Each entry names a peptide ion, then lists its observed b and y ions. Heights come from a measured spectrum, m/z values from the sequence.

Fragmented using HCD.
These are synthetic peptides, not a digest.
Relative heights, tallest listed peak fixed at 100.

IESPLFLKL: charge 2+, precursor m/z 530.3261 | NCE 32
132.102 9 y1+
243.134 98 b2+
260.197 38 y2+
330.166 18 b3+
365.747 24 y6++
373.281 22 y3+
409.263 7 y7++
520.349 28 y4+
540.303 7 b5+
633.433 15 y5+
687.371 10 b6+
730.486 43 y6+
817.518 100 y7+
928.550 15 b8+
946.561 38 y8+

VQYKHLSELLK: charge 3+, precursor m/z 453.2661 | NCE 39
147.113 100 y1+
228.134 29 b2+
260.197 57 y2+
328.679 1 b5++
373.281 21 y3+
385.221 2 b6++
391.198 3 b3+
420.253 24 y7++
428.737 2 b7++
493.259 3 b8++
502.324 9 y4+
519.293 2 b4+
565.832 3 y9++
589.356 52 y5+
656.352 2 b5+
702.440 35 y6+
769.436 3 b6+
839.499 41 y7+
856.468 2 b7+
967.594 8 y8+
985.510 5 b8+

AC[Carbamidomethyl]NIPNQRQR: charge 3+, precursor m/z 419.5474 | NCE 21
175.119 1 y1+
232.075 13 b2+
303.178 1 y2+
346.118 3 b3+
351.194 1 y5++
399.720 26 y6++
456.262 11 y7++
459.202 2 b4+
513.284 100 y8++
593.299 15 y9++
798.433 1 y6+

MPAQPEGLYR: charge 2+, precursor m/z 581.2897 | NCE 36
175.119 8 y1+
229.101 7 b2+
300.138 22 b3+
338.182 4 y2+
367.695 4 y6++
428.196 5 b4+
451.266 1 y3+
508.288 16 y4+
515.769 4 y9++
637.330 6 y5+
734.383 100 y6+
824.397 1 b8+
862.442 14 y7+
933.479 33 y8+
1030.532 16 y9+

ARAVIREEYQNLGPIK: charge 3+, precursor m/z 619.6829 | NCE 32
147.113 27 y1+
228.146 2 b2+
260.197 2 y2+
299.183 1 b3+
334.222 3 b6++
357.250 11 y3+
398.251 2 b4+
398.743 2 b7++
414.271 11 y4+
463.264 7 b8++
511.335 2 b5+
527.355 2 y5+
544.796 5 b9++
608.825 13 b10++
641.398 2 y6+
665.847 46 b11++
667.436 1 b6+
673.857 1 y11++
722.389 12 b12++
730.399 2 y12++
750.900 100 b13++
769.457 2 y7+
779.933 2 y13++
799.426 9 b14++
815.452 8 y14++
855.968 24 b15++
925.521 1 b8+
932.520 2 y8+
1061.563 1 y9+
1190.605 1 y10+
1216.643 1 b10+

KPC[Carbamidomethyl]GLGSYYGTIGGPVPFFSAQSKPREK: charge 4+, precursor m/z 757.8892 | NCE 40
147.113 12 y1+
226.155 33 b2+
344.193 3 y9+++
386.186 6 b3+
443.207 4 b4+
472.270 3 y8++
474.589 4 y12+++
515.786 4 y9++
529.309 60 y4+
556.291 12 b5+
589.320 16 y10++
613.313 12 b6+
657.404 13 y5+
662.854 11 y11++
700.345 26 b7+
711.380 87 y12++
744.436 28 y6+
760.915 3 y13++
837.952 6 y15++
863.408 50 b8+
866.462 15 y16++
872.495 18 y7+
943.532 18 y8+
1026.471 11 b9+
1030.564 36 y9+
1083.493 14 b10+
1177.632 27 y10+
1184.541 13 b11+
1293.671 13 y24++
1324.701 11 y11+
1421.754 100 y12+
1520.822 4 y13+

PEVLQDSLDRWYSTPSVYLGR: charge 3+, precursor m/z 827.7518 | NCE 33
175.119 11 y1+
227.103 100 b2+
232.140 3 y2+
326.171 57 b3+
345.224 3 y3+
396.224 5 y7++
439.255 7 b4+
508.288 5 y4+
567.314 3 b5+
577.296 3 b10++
607.356 2 y5+
670.336 4 b11++
682.341 2 b6+
694.388 5 y6+
742.886 26 y12++
791.441 27 y7+
795.383 3 b13++
800.399 5 y13++
856.941 5 y14++
892.489 5 y8+
900.457 38 y15++
957.971 33 y16++
979.521 12 y9+
1022.000 43 y17++
1078.542 54 y18++
1128.076 45 y19++
1142.584 7 y10+
1192.598 18 y20++
1328.663 5 y11+

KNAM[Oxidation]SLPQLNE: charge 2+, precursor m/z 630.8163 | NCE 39
148.060 36 y1+
243.145 15 b2+
262.103 54 y2+
274.628 4 b5++
314.182 8 b3+
331.171 7 b6++
375.187 5 y3+
379.697 5 b7++
443.726 2 b8++
461.218 8 b4+
500.268 3 b9++
503.246 3 y4+
548.250 30 b5+
600.299 14 y5+
661.334 100 b6+
758.387 4 b7+
886.445 30 b8+
999.529 3 b9+

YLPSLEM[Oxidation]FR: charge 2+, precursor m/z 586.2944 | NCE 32
175.119 2 y1+
277.155 8 b2+
322.187 2 y2+
356.178 1 y5++
399.694 1 y6++
448.221 100 y7++
469.223 4 y3+
504.763 1 y8++
598.265 11 y4+
711.349 20 y5+
798.381 38 y6+
895.434 50 y7+
1008.518 1 y8+

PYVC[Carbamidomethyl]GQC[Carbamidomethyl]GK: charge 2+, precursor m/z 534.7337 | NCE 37
147.113 28 y1+
204.134 19 y2+
261.123 100 b2+
360.192 12 b3+
364.165 76 y3+
492.223 11 y4+
520.222 4 b4+
549.245 50 y5+
709.276 94 y6+
808.344 82 y7+
971.407 48 y8+

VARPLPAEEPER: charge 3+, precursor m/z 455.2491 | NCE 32
164.111 1 b3++
171.113 2 b2+
175.119 30 y1+
201.111 19 y3++
212.637 1 b4++
269.179 7 b5++
304.162 7 y2+
317.705 14 b6++
327.214 13 b3+
353.224 3 b7++
401.214 81 y3+
414.198 9 y7++
417.745 2 b8++
424.267 6 b4+
482.267 1 b9++
530.257 29 y4+
537.351 100 b5+
597.317 3 y10++
632.836 10 y11++
634.404 1 b6+
659.299 34 y5+
705.441 22 b7+
730.337 23 y6+
827.389 7 y7+
834.483 14 b8+
963.526 2 b9+
1037.526 1 y9+